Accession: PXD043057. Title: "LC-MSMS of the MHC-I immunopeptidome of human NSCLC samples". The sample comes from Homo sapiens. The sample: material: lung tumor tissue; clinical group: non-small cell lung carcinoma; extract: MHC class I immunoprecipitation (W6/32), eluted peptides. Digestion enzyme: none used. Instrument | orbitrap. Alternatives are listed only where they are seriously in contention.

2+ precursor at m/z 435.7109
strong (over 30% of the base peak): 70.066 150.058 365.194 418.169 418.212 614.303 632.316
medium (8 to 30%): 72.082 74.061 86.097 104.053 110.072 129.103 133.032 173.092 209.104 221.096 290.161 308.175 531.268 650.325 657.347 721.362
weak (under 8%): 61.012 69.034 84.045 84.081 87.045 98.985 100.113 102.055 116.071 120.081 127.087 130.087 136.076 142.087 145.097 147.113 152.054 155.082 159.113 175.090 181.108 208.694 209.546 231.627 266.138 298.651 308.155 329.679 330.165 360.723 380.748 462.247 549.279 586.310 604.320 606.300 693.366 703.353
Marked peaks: 150.06 y1 +M, 221.10 y2 +A, 209.10 b2 +HA, 308.18 b3 +V, 365.19 b4 +G, 462.25 b5 +P, 231.63 b5^2+, 549.28 b6 +S, 650.33 b7 +T, 721.36 b8 +A, 290.16 b3-H2O, 531.27 b6-H2O, 266.14 b6-H2O^2+, 632.32 b7-H2O, 703.35 b8-H2O, 181.11 a2, 693.37 a8, 127.09 internal-GP-CO, 145.10 internal-TA-CO, 155.08 internal-GP, 173.09 internal-TA, 70.07 immonium P, 72.08 immonium V, 74.06 immonium T, 104.05 immonium M, 110.07 immonium H
What it could be:
* HAVGPSTAM, probability 0.99
Calculated monoisotopic mass: 869.4065 Da | Matched intensity: 61% | Source protein: Transcription factor 4 (TCF4, P15884) | Organism: Homo sapiens | Observed mass: 869.407 Da